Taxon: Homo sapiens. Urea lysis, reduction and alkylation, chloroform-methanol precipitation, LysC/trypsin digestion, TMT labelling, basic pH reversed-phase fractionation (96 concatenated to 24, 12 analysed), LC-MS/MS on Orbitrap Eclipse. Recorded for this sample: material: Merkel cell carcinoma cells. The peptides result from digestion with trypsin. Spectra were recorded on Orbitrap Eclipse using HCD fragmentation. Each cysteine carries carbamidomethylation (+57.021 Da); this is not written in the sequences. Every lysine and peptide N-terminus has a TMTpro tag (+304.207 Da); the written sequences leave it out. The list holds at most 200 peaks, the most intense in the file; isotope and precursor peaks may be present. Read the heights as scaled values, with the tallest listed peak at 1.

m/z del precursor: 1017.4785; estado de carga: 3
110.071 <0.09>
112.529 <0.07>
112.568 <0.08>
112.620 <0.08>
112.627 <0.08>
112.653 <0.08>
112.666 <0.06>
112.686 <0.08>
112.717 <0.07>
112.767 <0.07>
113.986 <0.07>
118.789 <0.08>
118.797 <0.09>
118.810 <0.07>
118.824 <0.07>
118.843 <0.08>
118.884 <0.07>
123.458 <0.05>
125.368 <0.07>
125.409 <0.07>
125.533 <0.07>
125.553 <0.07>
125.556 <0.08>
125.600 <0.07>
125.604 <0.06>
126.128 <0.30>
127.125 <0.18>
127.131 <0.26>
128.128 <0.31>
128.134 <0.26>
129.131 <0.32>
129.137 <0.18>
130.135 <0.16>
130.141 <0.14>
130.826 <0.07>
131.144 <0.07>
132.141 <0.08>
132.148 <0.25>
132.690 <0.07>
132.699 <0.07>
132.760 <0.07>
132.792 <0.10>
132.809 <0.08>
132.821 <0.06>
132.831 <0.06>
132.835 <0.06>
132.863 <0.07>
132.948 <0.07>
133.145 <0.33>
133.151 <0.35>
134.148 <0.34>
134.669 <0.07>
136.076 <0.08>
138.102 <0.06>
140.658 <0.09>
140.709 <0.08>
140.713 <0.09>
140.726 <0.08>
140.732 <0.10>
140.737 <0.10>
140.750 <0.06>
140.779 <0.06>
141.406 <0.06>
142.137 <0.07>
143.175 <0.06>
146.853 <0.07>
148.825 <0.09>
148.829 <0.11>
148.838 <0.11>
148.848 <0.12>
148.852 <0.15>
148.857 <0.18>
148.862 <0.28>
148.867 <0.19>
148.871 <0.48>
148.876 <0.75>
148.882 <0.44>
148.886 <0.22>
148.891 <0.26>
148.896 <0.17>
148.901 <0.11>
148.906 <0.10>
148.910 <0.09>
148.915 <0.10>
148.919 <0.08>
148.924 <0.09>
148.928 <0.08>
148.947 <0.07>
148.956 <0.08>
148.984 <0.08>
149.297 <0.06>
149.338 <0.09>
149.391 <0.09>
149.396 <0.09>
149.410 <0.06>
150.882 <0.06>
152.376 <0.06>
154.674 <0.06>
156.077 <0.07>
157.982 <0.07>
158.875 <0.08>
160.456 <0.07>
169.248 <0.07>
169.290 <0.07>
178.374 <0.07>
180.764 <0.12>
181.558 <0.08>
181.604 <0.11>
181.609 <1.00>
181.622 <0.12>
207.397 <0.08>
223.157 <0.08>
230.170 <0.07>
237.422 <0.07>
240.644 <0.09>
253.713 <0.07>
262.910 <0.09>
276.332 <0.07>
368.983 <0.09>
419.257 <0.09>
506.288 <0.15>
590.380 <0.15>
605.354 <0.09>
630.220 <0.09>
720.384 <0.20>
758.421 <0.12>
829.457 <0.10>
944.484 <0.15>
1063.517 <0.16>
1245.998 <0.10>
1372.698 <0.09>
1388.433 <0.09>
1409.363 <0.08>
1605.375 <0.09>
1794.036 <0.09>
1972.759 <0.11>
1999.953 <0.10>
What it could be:
- NSVDLDDYEEEQDHLDACFK, probability 0.90
Chemical formula: C118[13C]14H198N28[15N]4O48S
Calculated mass: 3049.4108 Da
Mass error: +0.9 ppm
Matched intensity: 28%
From protein: Lysine-specific demethylase PHF2 (PHF2, O75151)
Organism: Homo sapiens
Measured neutral mass: 3049.414 Da
Annotated peaks: 133.151 (reporter ion), 134.148 (reporter ion), 133.145 (reporter ion), 129.131 (reporter ion), 128.128 (reporter ion), 126.128 (reporter ion), 127.131 (reporter ion), 128.134 (reporter ion), 132.148 (reporter ion), 720.384 (b4), 127.125 (reporter ion), 129.137 (reporter ion), 130.135 (reporter ion), 1063.517 (b7), 944.484 (y5), 506.288 (b2), 130.141 (reporter ion), 758.421 (y3), 829.457 (y4), 605.354 (b3), 419.257 (b1), 110.071 (Imm-H), 132.141 (reporter ion), 136.076 (Imm-Y), 131.144 (reporter ion)